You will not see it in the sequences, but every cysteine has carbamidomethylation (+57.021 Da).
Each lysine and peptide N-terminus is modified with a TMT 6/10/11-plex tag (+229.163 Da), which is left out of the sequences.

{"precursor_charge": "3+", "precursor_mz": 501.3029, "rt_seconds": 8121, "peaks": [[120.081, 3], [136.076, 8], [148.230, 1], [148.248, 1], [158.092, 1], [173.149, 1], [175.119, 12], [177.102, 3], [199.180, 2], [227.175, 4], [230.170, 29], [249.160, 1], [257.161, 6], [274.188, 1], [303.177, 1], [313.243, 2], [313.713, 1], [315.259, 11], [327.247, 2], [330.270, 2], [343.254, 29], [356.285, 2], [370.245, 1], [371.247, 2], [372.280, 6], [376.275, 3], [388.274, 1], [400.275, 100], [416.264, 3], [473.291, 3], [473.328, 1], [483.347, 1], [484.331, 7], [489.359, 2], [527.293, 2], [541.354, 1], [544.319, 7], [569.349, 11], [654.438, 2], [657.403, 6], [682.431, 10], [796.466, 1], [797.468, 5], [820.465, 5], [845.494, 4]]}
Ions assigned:
| m/z | ion |
|---|---|
| 136.076 | Y immonium |
| 158.092 | y1-NH3 |
| 175.119 | y1 |
| 230.170 | whole tag |
| 303.177 | y2 |
| 315.259 | a1 |
| 343.254 | b1 |
| 416.264 | y3 |
| 527.293 | y4-NH3 |
| 541.354 | a3 |
| 544.319 | y4 |
| 569.349 | b3 |
| 654.438 | a4 |
| 657.403 | y5 |
| 682.431 | b4 |
| 820.465 | y6 |
| 845.494 | b5 |
Best hit: LPEIYLQLQR
Confidence: 99%
Mods: only the fixed ones
Monoisotopic mass: 1500.8867 Da
Precursor mass error: +0.1 ppm
Intensity explained: 46%
Order not shown by the fragments: P2-E3

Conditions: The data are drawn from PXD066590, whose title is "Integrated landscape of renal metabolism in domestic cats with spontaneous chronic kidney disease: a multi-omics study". Source organism: Felis catus. The proteins underwent trypsin digestion. Measured on Orbitrap Fusion Lumos.